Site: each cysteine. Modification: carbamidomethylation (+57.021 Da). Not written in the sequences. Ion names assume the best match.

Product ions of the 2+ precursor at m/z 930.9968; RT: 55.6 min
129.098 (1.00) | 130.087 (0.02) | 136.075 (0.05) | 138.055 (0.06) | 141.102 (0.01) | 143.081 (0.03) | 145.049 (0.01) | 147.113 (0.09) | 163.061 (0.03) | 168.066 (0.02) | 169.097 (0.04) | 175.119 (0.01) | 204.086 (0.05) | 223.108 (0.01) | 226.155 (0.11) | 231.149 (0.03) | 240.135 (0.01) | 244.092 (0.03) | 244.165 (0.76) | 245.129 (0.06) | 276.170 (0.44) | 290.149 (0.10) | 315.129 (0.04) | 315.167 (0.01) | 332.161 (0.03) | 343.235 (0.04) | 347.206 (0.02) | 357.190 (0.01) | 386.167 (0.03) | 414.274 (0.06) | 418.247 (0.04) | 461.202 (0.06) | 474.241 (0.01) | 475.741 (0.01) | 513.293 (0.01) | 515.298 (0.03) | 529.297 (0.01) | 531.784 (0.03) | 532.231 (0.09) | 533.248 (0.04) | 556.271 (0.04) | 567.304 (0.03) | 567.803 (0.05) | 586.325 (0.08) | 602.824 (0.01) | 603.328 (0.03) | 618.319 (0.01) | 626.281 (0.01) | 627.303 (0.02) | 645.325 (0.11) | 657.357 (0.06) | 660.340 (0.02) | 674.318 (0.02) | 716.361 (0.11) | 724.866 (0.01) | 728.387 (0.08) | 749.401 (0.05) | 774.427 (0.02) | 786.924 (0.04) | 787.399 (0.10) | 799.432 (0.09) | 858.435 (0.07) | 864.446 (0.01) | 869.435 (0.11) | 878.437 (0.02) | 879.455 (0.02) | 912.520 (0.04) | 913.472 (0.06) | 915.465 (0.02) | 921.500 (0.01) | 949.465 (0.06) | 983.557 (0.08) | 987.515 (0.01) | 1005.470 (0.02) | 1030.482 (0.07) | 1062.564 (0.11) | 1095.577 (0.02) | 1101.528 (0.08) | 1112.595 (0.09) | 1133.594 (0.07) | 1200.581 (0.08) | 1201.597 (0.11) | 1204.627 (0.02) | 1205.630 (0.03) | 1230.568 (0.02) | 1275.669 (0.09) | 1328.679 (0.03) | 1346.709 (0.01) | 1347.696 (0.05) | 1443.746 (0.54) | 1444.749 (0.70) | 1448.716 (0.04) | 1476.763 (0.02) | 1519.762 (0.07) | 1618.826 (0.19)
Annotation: y1-NH3 = 130.087 | immonium Y = 136.075 | b2 = 143.081 | y1 = 147.113 | y2-H2O = 226.155 | AGD internal = 244.092 | y2 = 244.165 | b3 = 290.149 | AAGD internal = 315.129 | PAY internal = 332.161 | y3 = 343.235 | AFK internal = 347.206 | y4 = 414.274 | b4 = 418.247 | PAYE internal = 461.202 | b5 = 515.298 | y5 = 529.297 | b10++ = 531.784 | b11++ = 567.304 | b6 = 586.325 | b12++ = 602.824 | PAYEAI internal = 645.325 | y7 = 657.357 | y8 = 728.387 | b7 = 749.401 | y9 = 799.432 | b8 = 878.437 | y10 = 912.520 | b9 = 949.465 | y11 = 983.557 | b10 = 1062.564 | y12-NH3 = 1095.577 | y12 = 1112.595 | b11 = 1133.594 | b12 = 1204.627 | b12 isotope = 1205.630 | b13 = 1275.669 | y14-H2O = 1328.679 | y14 = 1346.709 | y15 = 1443.746 | y15 isotope = 1444.749
Top candidate: AAFKPAYEAIAAAGDAVPK
Certainty: very high
Elemental formula: C86H133N21O25; Precursor mass error: +0.5 ppm; Intensity explained: 53%; Bonds covered: 17 of 18; Taxon: Sordaria macrospora

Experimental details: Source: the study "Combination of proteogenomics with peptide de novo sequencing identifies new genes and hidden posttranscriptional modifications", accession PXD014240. The sample was sourced from Sordaria macrospora. Experimental condition: strain: R19027 (wild type); genotype: wild type; genome: PRJNA391581; material: mycelium; time: 7 days; medium: BMM liquid medium; method: trypsin digestion, pH 8. Proteins were cut into peptides with trypsin.